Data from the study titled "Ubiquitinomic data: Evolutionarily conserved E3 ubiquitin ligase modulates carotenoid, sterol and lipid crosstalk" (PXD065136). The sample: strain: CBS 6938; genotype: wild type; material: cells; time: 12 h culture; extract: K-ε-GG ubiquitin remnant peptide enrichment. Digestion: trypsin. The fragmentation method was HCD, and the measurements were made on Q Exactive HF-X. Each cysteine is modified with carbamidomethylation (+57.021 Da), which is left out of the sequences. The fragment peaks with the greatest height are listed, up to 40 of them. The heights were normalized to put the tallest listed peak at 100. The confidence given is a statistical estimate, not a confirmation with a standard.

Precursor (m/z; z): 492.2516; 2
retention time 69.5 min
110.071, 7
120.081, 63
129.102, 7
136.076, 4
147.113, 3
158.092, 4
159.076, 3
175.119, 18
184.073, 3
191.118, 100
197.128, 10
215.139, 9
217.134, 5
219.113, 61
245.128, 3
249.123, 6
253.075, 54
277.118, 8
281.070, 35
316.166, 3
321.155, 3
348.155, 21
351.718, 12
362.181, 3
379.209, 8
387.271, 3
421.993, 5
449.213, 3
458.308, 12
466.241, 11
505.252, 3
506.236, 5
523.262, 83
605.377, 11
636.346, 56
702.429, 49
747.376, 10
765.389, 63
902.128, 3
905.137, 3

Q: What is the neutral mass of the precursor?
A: 982.489 Da, which is the difference m/z − 1.00728 multiplied by 2.

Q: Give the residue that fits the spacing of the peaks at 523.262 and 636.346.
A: The distance between the peaks is 113.084, which fits the residue mass of leucine or isoleucine (L/I), 113.084.

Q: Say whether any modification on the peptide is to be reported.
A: No.

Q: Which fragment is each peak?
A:
y1	175.119
y3	379.209
y4	466.241
y5	523.262
y6	636.346
y7	765.389
b2	219.113
b3	348.155
y1-NH3	158.092
y3-NH3	362.181
y4-NH3	449.213
y5-H2O	505.252
y5-NH3	506.236
y7-H2O	747.376
a2	191.118
internal-FE-CO	249.123
internal-FE	277.118
immonium F	120.081

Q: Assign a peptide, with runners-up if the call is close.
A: AFEIGSGFR
Est. probability: 0.99
Other possibilities: nothing close

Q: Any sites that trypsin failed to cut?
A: No site was missed.